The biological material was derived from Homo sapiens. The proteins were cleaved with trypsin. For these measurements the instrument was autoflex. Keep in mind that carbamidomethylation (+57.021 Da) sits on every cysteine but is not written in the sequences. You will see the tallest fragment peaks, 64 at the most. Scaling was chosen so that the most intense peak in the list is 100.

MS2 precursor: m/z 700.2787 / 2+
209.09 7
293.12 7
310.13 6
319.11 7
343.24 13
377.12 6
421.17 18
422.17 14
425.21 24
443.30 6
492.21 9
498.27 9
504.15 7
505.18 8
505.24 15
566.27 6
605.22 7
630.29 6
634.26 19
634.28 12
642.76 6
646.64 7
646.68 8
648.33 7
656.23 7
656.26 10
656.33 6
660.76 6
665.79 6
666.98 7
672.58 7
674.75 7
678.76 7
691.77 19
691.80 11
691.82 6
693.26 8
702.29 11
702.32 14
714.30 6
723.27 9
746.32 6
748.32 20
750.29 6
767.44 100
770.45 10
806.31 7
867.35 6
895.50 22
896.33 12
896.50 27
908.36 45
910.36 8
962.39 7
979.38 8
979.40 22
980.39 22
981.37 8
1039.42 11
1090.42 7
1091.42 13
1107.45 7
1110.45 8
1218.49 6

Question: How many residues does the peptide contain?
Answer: Number of residues: 11.

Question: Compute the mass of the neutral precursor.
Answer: Taking the proton mass 1.00728 off the m/z and then multiplying by 2 gives 1398.543 Da.

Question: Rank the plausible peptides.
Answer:
- YEQACNEFTTH, 99%

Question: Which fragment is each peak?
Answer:
| m/z | ion |
|---|---|
| 293.12 | b_2 |
| 421.17 | b_3 |
| 492.21 | b_4 |
| 505.24 | y_4 |
| 634.28 | y_5 |
| 691.77 | prec-NH3++ |
| 748.32 | y_6 |
| 908.36 | y_7 |
| 979.40 | y_8 |
| 1090.42 | y_9-NH3 |
| 1107.45 | y_9 |
| 1218.49 | y_10-H2O |

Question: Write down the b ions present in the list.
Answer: b2, b3 and b4.

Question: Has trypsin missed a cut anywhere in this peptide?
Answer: No site was missed.

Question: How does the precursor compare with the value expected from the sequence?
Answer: The calculated value is m/z 700.2828, and the resulting error is -5.8 ppm.